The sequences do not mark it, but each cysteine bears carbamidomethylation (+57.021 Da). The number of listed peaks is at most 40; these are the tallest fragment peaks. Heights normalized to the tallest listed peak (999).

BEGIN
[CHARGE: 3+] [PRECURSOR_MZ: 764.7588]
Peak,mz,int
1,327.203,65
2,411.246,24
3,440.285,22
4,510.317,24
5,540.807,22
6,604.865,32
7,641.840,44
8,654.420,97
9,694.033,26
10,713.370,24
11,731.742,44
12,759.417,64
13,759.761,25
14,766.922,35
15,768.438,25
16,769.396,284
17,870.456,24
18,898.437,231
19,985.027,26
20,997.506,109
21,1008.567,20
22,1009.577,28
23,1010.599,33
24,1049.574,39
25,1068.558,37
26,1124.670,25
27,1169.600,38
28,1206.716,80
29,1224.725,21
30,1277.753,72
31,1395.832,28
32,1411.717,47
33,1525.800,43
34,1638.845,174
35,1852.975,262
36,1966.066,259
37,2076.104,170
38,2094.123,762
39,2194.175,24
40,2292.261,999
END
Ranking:
1) VVQLK(hib)NLELTAVEGSDVHVR (90%)
PTMs: hydroxyisobutyrylation on K5; Molecular formula: C100H170N28O33; Precursor mass error: +2.6 ppm; Intensity explained: 87%; Bonds covered: 13 of 19; From protein: Enoyl-[acyl-carrier-protein] reductase, mitochondrial (Mecr, Q9DCS3); Protein positions: 57-76; Taxon: Mus musculus
Ions assigned: b3 = 327.20, y3 = 411.25, b4 = 440.29, y4 = 510.32, y12(2+) = 641.84, b5 = 654.42, y7 = 769.40, y8 = 898.44, y9 = 997.51, b8 = 1010.60, y11 = 1169.60, b10-H2O = 1206.72, b10 = 1224.73, b11-H2O = 1277.75, y13 = 1411.72, y15 = 1638.85, y16 = 1852.98, y17 = 1966.07, y18-H2O = 2076.10, y18 = 2094.12, prec = 2292.26

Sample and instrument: The sample comes from Mus musculus. The study asks whether protein lactylation drives the transition from acute kidney injury to chronic kidney disease in mice. Severe and moderate ischemic AKI models (35 or 25 min bilateral renal ischemia) were compared, and the lactylome of kidney tissue was profiled over time after injury. Recorded for this sample: material: kidney. Cleaved with trypsin. Tandem mass spectra were obtained on timsTOF Pro. Note that fragments of known charge are reported as if singly charged.